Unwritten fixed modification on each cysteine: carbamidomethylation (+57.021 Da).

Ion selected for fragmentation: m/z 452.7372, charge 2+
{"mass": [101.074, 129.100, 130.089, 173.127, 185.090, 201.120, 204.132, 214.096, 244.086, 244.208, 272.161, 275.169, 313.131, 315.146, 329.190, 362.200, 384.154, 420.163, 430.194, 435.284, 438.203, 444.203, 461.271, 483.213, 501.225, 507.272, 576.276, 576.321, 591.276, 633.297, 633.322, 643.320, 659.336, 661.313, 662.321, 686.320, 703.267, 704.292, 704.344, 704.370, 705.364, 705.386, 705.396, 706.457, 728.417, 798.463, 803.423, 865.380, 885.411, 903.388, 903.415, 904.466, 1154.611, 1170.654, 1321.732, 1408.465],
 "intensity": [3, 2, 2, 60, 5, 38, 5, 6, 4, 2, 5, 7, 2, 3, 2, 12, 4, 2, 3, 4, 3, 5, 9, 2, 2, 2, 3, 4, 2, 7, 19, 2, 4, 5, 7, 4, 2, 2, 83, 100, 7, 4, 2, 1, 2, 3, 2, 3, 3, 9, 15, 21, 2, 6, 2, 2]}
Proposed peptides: no peptide assigned
Precursor neutral mass: 903.460 Da

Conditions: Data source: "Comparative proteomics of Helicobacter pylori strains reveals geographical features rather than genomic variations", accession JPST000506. The sample: organism: Helicobacter pylori. The protease used was trypsin.